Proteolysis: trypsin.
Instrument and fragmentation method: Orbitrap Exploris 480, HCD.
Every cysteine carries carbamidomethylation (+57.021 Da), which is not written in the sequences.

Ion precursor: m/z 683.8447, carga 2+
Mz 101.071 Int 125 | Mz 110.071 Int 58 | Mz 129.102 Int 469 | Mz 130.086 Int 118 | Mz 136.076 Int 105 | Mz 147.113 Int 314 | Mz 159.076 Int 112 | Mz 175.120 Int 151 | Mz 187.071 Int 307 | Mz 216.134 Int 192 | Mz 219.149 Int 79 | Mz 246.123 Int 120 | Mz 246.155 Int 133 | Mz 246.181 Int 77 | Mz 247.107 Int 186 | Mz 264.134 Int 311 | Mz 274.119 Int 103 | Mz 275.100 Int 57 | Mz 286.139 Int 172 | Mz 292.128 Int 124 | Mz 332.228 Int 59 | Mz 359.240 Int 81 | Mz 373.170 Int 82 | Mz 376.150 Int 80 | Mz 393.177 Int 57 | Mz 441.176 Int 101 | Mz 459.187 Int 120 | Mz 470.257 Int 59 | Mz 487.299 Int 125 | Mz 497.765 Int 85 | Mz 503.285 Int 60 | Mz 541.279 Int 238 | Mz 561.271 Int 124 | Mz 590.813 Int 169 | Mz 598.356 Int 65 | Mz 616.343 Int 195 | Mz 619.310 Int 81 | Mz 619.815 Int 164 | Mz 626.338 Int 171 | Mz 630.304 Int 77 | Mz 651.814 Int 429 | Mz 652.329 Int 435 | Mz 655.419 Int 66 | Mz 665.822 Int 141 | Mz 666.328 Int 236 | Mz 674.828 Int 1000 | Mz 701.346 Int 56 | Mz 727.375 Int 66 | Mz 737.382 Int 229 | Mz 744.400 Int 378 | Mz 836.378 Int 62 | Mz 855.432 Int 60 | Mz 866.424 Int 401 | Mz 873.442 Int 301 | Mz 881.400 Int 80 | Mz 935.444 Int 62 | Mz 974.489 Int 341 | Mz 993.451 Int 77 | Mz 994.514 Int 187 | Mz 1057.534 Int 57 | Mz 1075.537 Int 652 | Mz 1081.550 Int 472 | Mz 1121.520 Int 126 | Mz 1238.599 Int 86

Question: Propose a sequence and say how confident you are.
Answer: DAVSKEAYEQVK - 99%

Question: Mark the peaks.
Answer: {"147.113": "y1 +K", "246.181": "y2 +V", "503.285": "y4 +EQ", "737.382": "y6 +AY", "866.424": "y7 +E", "994.514": "y8 +K", "497.765": "y8^2", "1081.550": "y9 +S", "541.279": "y9^2", "590.813": "y10^2 +V", "187.071": "b2 +DA", "286.139": "b3 +V", "373.170": "b4 +S", "630.304": "b6 +KE", "701.346": "b7 +A", "993.451": "b9 +YE", "129.102": "y1-H2O", "130.086": "y1-NH3", "159.076": "a2", "216.134": "internal SK", "101.071": "imm(Q)", "136.076": "imm(Y)"}
Likely interfering peptide: QYTTEQEQIAR (2+), giving y1 175.120, y2 246.155, b2 292.128, y3 359.240, b3 393.177, y4 487.299, y5 616.343, y6 744.400, y7 873.442, y8 974.489, y9 1075.537, y10 1238.599